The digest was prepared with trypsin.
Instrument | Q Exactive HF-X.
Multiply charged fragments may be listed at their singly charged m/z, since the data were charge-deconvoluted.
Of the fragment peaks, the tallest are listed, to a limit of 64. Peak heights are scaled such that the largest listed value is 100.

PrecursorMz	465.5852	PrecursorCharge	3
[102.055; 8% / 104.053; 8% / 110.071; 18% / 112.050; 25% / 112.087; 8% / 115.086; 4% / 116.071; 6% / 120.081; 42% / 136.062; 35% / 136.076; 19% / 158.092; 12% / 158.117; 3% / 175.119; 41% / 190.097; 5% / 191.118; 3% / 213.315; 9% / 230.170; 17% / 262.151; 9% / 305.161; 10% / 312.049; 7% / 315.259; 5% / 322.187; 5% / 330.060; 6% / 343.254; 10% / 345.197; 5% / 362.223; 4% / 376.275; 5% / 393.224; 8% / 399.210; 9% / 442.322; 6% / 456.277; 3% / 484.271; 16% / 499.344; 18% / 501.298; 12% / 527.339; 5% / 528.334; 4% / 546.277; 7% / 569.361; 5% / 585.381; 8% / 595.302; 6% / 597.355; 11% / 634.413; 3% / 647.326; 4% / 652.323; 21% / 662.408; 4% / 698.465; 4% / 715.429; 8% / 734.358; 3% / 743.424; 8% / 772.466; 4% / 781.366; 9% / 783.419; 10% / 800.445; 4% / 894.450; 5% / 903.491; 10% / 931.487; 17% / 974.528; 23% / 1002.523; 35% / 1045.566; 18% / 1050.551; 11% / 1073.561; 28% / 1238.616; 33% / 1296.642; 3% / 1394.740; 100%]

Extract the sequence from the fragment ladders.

Charge 3+ and m/z 465.5852 put the neutral mass of the precursor at 1393.734 Da.

y ladder, read from the C-terminal end, beginning with water plus a proton (19.018):
y1 175.119: +156.101 = R
y2 322.187: +147.068 = F
y3 393.224: +71.037 = A
y5 595.302: +202.078 = a mass that would fit A + M, or D + S, or T + T
y6 652.323: +57.021 = G
y7 781.366: +129.043 = E
y8 894.450: +113.084 = L/I
y9 1050.551: +156.101 = R
How far from the last y ion to MH+? 344.19 = D with the terminal +229.16

Start at 1.007 (a proton) and follow the b series from the N-terminus:
b1 345.197: +344.190 = D with the terminal +229.16
b2 501.298: +156.101 = R
b4 743.424: +242.126 = a mass that would fit E + L/I
b5 800.445: +57.021 = G
b6 931.487: +131.042 = M
b7 1002.523: +71.036 = A
b8 1073.561: +71.038 = A
Between the last b ion and the whole peptide (MH+ - H2O): 303.17 = a mass that would fit F + R

Sequence matched: (tmt)-DRLEGMAAFR (theoretical mass 1393.734 Da). The masses do not tell L from I, so that choice is not read from the ladders.

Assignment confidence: very strong, 99%
Matched peaks: 1394.740 = p | 120.081 = imm(F) | 175.119 = y(1) | 1002.523 = b(7) | 1073.561 = b(8) | 974.528 = a(7) | 652.323 = y(6) | 1045.566 = a(8) | 931.487 = b(6) | 230.170 = cleaved tag | 484.271 = b(2)-NH3 | 158.092 = y(1)-NH3 | 501.298 = b(2) | 1050.551 = y(9) | 597.355 = b(3)-NH3 | 783.419 = b(5)-NH3 | 305.161 = y(2)-NH3 | 903.491 = a(6) | 781.366 = y(7) | 715.429 = a(4) | 104.053 = imm(M) | 112.087 = imm(R-NH3) | 102.055 = imm(E) | 743.424 = b(4) | 393.224 = y(3) | 595.302 = y(5) | 894.450 = y(8) | 345.197 = b(1) | 322.187 = y(2) | 800.445 = b(5)